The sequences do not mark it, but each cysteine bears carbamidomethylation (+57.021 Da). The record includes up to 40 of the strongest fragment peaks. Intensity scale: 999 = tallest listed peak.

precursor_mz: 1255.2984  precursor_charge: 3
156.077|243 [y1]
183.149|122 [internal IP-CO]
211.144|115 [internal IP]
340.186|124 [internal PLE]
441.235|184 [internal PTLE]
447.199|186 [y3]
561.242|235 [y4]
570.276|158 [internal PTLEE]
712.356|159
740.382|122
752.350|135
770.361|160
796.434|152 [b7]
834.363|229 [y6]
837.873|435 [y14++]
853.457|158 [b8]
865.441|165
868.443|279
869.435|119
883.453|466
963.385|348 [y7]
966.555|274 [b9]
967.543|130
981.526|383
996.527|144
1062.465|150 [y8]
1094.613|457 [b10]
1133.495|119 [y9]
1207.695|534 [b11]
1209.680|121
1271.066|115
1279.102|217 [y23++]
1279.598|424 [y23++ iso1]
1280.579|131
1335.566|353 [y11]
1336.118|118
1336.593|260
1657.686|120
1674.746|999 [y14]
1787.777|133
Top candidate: IIPTLEEGLQLPSPTATSQLPLESDAVECLNYQH (probable)
Mods: only the fixed ones
Calculated mass: 3762.8662 Da
Mass error: +1.9 ppm
Explained intensity: 66%
From protein: Heterogeneous nuclear ribonucleoprotein K (HNRNPK, P61978)
Residues: 104-137
Taxon: Homo sapiens
Order not fixed by the main ion series: I1-E7, P12-L20, P21-E23, S24-D25, C29-L30, Y32-Q33

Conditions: Taxon: Homo sapiens. Sample details: material: formalin-fixed paraffin-embedded tumor tissue; clinical group: diffuse large B-cell lymphoma; mixed: patient tumor and super-SILAC cell line standard; extract: tryptic peptides, strong anion exchange fractionation. Ions fragmented via HCD.